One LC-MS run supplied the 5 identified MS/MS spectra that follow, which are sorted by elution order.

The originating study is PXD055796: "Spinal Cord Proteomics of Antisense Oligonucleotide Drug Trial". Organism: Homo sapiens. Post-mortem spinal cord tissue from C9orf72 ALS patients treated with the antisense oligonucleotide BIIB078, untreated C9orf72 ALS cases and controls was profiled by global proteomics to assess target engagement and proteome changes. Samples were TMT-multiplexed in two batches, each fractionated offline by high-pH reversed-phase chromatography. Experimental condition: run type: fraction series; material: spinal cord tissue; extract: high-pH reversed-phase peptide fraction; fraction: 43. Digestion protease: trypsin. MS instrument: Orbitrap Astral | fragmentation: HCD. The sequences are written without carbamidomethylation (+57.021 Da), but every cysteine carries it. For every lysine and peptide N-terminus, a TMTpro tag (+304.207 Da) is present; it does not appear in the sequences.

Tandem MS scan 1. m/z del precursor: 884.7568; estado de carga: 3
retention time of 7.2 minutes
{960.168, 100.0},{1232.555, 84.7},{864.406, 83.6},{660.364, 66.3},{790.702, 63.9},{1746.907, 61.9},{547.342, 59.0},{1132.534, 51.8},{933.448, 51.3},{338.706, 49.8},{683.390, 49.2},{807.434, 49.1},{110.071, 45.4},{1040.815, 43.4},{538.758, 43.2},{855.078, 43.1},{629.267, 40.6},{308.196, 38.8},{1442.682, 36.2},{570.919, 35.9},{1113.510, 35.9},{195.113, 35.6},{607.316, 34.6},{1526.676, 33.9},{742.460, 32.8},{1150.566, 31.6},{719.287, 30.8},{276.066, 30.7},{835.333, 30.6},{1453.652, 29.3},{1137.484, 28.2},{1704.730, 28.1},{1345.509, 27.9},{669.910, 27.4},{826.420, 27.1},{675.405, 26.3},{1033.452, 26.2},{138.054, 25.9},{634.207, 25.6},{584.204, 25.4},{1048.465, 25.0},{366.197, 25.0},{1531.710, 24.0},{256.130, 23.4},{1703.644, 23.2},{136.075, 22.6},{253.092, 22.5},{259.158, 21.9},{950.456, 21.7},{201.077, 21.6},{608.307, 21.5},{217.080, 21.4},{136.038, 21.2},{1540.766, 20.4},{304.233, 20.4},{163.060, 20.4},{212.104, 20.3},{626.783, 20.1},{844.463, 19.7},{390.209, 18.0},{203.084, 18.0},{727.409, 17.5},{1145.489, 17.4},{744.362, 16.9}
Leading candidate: IEQCDYPPLPSDHYSEELR, probability 0.90
Peak annotations: {"1232.555": "y10", "547.342": "b2", "933.448": "y7", "110.071": "H immonium", "1442.682": "y12", "1113.510": "b6", "675.405": "b3", "1048.465": "y8", "136.075": "Y immonium", "950.456": "b5"}

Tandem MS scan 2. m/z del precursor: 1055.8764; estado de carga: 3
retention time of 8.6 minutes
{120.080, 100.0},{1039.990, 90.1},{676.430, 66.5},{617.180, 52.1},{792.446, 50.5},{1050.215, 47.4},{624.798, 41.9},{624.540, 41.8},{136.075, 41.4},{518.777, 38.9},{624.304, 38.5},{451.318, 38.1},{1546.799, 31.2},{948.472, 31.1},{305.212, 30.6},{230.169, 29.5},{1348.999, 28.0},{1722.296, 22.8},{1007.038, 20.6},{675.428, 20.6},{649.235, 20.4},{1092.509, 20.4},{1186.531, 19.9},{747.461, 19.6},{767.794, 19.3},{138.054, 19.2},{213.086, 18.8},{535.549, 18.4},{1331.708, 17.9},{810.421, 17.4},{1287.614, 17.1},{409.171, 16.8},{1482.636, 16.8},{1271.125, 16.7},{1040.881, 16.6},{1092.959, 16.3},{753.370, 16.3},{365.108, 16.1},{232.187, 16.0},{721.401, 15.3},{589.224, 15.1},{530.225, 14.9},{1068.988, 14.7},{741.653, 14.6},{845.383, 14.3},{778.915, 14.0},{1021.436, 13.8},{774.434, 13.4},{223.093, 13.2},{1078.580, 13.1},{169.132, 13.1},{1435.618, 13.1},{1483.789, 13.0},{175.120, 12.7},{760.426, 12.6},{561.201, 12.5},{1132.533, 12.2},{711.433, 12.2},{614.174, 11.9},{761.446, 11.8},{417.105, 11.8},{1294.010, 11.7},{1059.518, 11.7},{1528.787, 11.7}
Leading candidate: TDVTAPDVEVSQPGM(ox)EVDVEAPGAK, probability 0.90
Peak annotations: {"676.430": "y4", "792.446": "b5", "1050.215": "prec-NH3^3", "451.318": "y1", "1546.799": "b12", "305.212": "whole tag", "747.461": "y5", "1331.708": "b10", "810.421": "y13^2", "753.370": "y12-NH3^2", "721.401": "b4", "530.225": "int. PGM(ox)EV", "774.434": "b5-H2O", "1528.787": "b12-H2O"}

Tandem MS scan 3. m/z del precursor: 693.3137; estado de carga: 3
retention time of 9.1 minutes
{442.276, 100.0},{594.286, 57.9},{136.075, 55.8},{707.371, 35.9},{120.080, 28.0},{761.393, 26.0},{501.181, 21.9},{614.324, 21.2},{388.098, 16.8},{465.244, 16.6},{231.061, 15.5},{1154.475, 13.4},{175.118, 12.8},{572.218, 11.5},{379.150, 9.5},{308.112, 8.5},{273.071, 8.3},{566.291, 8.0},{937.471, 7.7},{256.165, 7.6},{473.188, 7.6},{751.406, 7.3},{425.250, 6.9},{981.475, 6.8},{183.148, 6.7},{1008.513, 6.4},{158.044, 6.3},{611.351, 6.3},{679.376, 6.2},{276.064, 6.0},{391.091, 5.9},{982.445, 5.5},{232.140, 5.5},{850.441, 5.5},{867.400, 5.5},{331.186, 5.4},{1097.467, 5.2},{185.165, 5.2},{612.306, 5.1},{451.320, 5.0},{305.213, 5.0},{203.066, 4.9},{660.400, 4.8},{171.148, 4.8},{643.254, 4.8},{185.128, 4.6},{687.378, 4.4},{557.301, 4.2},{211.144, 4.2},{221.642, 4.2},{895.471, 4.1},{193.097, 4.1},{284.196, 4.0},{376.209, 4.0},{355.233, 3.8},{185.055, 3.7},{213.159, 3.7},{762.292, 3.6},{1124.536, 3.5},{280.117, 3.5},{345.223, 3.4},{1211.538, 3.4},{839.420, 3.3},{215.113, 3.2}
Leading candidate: CELCDDGYFGDPLGR, probability 0.99
Peak annotations: {"442.276": "y4", "594.286": "b2", "136.075": "Y immonium", "707.371": "b3", "120.080": "F immonium", "761.393": "y7", "614.324": "y6", "465.244": "b1", "231.061": "int. DD", "1154.475": "b7", "175.118": "y1", "566.291": "a2", "425.250": "y4-NH3", "981.475": "y9", "183.148": "int. PL-CO", "679.376": "a3", "276.064": "int. CD", "391.091": "int. CDD", "232.140": "y2", "867.400": "b4", "305.213": "whole tag", "203.066": "int. DD-CO", "557.301": "y5", "211.144": "int. PL", "221.642": "y4^2", "345.223": "y3", "1211.538": "y11", "215.113": "y2-NH3"}

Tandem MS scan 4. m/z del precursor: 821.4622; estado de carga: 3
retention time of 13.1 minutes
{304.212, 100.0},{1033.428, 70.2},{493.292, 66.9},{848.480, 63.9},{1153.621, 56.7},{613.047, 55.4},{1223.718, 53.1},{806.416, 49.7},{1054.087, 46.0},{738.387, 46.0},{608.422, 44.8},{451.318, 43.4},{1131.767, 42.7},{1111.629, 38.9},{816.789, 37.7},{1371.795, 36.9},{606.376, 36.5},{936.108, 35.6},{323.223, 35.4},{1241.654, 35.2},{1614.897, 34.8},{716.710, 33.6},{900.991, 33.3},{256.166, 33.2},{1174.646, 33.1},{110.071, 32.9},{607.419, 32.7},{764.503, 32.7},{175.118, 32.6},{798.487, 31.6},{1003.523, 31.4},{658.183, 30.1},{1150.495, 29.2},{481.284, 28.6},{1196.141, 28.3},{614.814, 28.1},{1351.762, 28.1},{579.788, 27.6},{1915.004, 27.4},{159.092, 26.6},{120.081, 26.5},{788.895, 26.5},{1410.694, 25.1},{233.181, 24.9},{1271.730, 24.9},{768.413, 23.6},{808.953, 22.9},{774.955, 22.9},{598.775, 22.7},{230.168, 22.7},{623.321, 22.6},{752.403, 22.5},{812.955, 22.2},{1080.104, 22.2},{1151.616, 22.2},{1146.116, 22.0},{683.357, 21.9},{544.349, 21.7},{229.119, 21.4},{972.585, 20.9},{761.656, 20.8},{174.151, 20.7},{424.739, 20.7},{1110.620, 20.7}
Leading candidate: STIGGQIMFLTGMVDKR, probability 0.90
Peak annotations: {"304.212": "y2^2", "493.292": "b2", "848.480": "b6", "606.376": "b3", "1614.897": "y11", "607.419": "y2", "175.118": "y1", "120.081": "F immonium", "1110.620": "y7"}

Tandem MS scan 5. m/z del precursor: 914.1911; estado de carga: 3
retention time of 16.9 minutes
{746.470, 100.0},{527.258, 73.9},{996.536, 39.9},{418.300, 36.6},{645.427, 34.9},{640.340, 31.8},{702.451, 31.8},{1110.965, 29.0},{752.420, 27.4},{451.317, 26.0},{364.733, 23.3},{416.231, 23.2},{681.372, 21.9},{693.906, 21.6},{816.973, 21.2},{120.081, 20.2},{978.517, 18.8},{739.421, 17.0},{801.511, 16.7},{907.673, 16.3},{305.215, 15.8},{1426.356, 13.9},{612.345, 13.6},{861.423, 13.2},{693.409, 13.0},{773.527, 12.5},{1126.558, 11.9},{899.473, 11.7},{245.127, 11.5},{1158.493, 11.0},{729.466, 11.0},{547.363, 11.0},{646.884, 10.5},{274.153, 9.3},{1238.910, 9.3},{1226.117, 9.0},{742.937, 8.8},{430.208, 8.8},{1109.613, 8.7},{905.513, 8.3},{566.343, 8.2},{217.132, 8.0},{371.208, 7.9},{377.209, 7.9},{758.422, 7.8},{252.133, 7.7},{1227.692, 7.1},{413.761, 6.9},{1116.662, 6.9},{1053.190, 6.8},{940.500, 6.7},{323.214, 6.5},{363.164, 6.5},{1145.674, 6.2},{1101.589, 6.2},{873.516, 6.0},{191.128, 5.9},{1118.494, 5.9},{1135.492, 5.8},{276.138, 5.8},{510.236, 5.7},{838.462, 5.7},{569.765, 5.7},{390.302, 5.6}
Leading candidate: IQVTPPGFQLVFLPFADDK, probability 0.99
Peak annotations: {"746.470": "b4", "527.258": "int. PPGFQ", "996.536": "y6", "418.300": "b1", "645.427": "b3", "640.340": "int. PPGFQL", "752.420": "y4", "451.317": "y1", "681.372": "y3", "120.081": "F immonium", "978.517": "y6-H2O", "305.215": "whole tag", "899.473": "y5", "430.208": "int. PGFQ", "1109.613": "y7", "566.343": "y2", "252.133": "int. PPG", "940.500": "y14-H2O^2", "390.302": "a1"}